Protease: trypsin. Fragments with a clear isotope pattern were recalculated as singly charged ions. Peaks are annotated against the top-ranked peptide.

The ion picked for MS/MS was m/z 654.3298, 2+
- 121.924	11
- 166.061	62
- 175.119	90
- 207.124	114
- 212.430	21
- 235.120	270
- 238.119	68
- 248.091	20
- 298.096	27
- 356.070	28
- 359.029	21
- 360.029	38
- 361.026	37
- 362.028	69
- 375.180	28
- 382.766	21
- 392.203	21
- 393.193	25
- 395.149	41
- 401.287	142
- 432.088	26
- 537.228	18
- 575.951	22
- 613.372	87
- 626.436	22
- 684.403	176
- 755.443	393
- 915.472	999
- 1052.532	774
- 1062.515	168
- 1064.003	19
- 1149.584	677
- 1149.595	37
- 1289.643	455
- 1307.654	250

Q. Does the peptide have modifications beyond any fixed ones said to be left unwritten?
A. Yes, the peptide has carbamidomethylation on C5.

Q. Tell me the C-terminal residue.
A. Arginine, written R.

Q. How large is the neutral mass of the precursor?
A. That works out to 1306.645 Da: (m/z − 1.00728) × 2.

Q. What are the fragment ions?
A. y1 = 175.119 | PH-CO internal = 207.124 | PH internal = 235.120 | b3-H2O = 238.119 | HC(cam) internal = 298.096 | b4-H2O = 375.180 | b4 = 393.193 | PHC(cam) internal = 395.149 | y3 = 401.287 | PHC(cam)AA internal = 537.228 | y5 = 613.372 | y6 = 684.403 | y7 = 755.443 | y8 = 915.472 | y9 = 1052.532 | y10 = 1149.584 | precursor = 1307.654

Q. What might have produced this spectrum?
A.
1. GTPHC(cam)AAPDILR: 0.99

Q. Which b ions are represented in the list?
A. b4.

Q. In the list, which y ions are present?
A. y1, y3, y5, y6, y7, y8, y9 and y10.

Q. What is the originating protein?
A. Uncharacterized protein LOC113493908 (LOC113493908, A0A7E5VHR1, Trichoplusia ni), residues 773 to 784.

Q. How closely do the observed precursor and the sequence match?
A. The theoretical value, m/z 654.3299, yields a relative error of -0.1 ppm.